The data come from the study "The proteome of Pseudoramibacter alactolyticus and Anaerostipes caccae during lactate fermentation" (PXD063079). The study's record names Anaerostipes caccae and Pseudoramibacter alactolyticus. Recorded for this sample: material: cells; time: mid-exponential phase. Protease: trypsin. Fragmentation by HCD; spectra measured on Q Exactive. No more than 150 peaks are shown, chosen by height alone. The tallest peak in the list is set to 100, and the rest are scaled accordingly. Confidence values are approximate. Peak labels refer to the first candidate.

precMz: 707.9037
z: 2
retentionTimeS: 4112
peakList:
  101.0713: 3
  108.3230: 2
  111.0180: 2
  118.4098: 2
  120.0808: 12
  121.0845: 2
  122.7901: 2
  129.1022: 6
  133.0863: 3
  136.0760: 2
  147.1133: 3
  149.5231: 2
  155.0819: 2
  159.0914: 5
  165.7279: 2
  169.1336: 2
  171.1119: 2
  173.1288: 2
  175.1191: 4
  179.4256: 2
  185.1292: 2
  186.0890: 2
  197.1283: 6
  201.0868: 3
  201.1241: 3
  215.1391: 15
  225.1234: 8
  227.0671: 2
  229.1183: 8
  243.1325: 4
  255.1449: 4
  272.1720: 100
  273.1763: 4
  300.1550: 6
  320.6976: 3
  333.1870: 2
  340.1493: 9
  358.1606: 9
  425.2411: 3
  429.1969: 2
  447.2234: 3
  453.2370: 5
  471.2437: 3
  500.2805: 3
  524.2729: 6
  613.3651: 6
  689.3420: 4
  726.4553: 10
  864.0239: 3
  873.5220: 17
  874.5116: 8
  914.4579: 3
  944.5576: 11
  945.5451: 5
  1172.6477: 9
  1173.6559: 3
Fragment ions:
120.0808	Imm-F
121.0845	Imm-F 13C
175.1191	y1
185.1292	internal LA
201.1241	internal ID-CO
215.1391	a2
225.1234	b2-H2O
229.1183	internal ID
243.1325	b2
255.1449	y2-NH3
272.1720	y2
273.1763	y2 13C
300.1550	internal DLA
340.1493	b3-H2O
358.1606	b3
447.2234	internal DLAF
453.2370	b4-H2O
471.2437	b4
500.2805	y4
524.2729	b5-H2O
613.3651	y5
689.3420	b6
726.4553	y6
873.5220	y7
944.5576	y8
1172.6477	y10
1173.6559	y10 13C
Likeliest peptide: EIDLAFLLLDPR
Match confidence: near certain
Formula: C66H107N15O19
Mass error: +4.3 ppm
Matched intensity: 76%
Bond coverage: 9 of 11
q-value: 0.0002
Residues the ladder does not order: E1-I2, L9-D10